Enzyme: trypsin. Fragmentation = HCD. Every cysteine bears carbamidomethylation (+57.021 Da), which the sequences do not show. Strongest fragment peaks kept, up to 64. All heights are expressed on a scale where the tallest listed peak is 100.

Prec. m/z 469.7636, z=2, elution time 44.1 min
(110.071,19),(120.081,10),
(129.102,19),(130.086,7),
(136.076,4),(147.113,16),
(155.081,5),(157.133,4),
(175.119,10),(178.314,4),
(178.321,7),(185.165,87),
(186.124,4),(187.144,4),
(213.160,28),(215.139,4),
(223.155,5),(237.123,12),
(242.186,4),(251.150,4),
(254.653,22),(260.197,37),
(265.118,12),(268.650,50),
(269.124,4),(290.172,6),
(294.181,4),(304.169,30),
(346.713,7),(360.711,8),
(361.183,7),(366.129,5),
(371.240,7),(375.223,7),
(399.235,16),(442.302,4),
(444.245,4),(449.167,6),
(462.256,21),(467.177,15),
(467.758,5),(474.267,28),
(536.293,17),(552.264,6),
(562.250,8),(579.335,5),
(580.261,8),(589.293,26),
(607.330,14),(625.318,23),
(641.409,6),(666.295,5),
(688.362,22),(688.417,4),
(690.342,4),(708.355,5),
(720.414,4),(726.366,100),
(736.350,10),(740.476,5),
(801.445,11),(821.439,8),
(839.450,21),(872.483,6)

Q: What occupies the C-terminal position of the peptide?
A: K (lysine).

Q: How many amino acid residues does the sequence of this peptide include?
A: 8 residues.

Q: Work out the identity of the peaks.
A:
y1 +K: 147.113
y2 +L: 260.197
y3 +D: 375.223
y4 +S: 462.256
y5 +Y: 625.318
y6 +T: 726.366
y7 +L: 839.450
b2 +VL: 213.160
y1-H2O: 129.102
y1-NH3: 130.086
y2-H2O: 242.186
y4-H2O: 444.245
y6-H2O: 708.355
y7-H2O: 821.439
a2: 185.165
int(LT-CO): 187.144
int(LT): 215.139
int(TY-CO): 237.123
int(TY): 265.118
int(YSD): 366.129
int(TYSD): 467.177
immonium Y: 136.076

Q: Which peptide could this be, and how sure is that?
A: VLTYSDLK
ID confidence: high
Probable co-eluting peptide: RELHALVDLGER, charge 3, m/z 469.93; its peaks: y1 175.119, y3 361.183, b3 399.235, y4 474.267, b4 536.293, y5 589.293, b5 607.330, y6 688.362, b6 720.414, y7 801.445, y8 872.483